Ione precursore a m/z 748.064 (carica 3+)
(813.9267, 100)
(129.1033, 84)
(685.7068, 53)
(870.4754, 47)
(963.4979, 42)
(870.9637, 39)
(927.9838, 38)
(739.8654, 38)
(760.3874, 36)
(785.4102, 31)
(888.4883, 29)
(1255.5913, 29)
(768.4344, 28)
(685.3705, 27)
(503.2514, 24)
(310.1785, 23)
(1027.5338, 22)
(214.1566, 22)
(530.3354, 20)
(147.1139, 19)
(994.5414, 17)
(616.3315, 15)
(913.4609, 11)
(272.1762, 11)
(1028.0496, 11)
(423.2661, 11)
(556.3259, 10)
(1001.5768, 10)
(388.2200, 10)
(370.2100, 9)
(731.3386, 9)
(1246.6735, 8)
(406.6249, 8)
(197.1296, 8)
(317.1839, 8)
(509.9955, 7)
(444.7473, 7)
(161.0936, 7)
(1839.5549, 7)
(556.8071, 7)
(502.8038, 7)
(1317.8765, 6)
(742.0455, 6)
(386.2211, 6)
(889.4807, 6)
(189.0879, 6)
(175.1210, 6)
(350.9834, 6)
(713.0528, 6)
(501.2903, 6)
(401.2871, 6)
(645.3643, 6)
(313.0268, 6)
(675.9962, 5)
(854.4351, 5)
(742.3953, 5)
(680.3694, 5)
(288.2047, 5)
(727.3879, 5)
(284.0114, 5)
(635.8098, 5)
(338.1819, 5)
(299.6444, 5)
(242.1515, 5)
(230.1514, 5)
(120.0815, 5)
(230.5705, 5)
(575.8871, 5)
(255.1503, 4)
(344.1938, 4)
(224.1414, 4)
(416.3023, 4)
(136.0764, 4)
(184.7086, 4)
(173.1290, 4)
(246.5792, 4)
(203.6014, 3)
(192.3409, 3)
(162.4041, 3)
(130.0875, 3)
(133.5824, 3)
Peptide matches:
#1 STKADIGPN[Deamidated]LDQLKDDEILR, probability 0.55
#2 STKADIGPNLDQ[Deamidated]LKDDEILR, probability 0.40
The site of the modification is ambiguous.
Species: Homo sapiens
Observed mass: 2241.170 Da
Fragment matches (top candidate): a2 = 161.0936; y1 = 175.1210; b2 = 189.0879; int QL-CO = 214.1566; int TK = 230.1514; int QL = 242.1515; y2 = 288.2047; b3 = 317.1839; b4-H2O = 370.2100; b4 = 388.2200; y3 = 401.2871; y7 2+ = 444.7473; y8 2+ = 501.2903; b5 = 503.2514; y4 = 530.3354; y9-NH3 2+ = 556.8071; b6 = 616.3315; y5 = 645.3643; y18 3+ = 685.3705; y18 3+ isotope = 685.7068; p-H2O 3+ = 742.0455; p-NH3 3+ = 742.3953; y6 = 760.3874; y13 2+ = 785.4102; y14 2+ = 813.9267; y15 2+ = 870.4754; y7 = 888.4883; y16 2+ = 927.9838; y17 2+ = 963.4979; y8 = 1001.5768; y18 2+ = 1027.5338

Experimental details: The sample was prepared from Homo sapiens. Cleaved with trypsin. Fragmentation mode: HCD.